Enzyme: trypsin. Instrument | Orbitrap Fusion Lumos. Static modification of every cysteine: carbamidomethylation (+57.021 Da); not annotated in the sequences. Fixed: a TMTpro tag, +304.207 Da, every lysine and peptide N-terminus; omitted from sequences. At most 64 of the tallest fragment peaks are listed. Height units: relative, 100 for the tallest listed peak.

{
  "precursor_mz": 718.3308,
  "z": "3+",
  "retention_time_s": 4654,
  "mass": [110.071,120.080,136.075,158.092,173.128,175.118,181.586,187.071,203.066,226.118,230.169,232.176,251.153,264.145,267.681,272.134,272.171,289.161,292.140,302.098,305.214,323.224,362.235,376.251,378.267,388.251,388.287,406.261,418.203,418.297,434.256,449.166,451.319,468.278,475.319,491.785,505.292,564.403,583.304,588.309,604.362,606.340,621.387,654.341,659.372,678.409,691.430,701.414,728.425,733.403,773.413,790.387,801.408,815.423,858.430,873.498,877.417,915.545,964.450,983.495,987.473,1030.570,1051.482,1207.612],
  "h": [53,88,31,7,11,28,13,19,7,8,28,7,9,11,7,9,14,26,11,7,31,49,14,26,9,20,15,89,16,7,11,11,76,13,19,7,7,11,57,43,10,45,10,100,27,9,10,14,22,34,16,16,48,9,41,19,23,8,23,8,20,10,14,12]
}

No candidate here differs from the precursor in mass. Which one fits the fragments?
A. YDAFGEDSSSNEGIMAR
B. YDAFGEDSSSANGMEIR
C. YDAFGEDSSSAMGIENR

YDAFGEDSSSAMGIENR, choice C.

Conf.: secure, 99%
Marked peaks: [(120.080, "imm(F)"), (136.075, "imm(Y)"), (158.092, "y1-NH3"), (175.118, "y1"), (187.071, "int DA"), (203.066, "int DS"), (272.134, "y2-NH3"), (289.161, "y2"), (302.098, "int GED"), (305.214, "intact tag"), (418.203, "y3"), (449.166, "int FGED"), (468.278, "b1"), (583.304, "b2"), (588.309, "y5"), (654.341, "b3"), (773.413, "a4"), (790.387, "y7"), (801.408, "b4"), (858.430, "b5"), (877.417, "y8"), (964.450, "y9"), (987.473, "b6"), (1051.482, "y10")]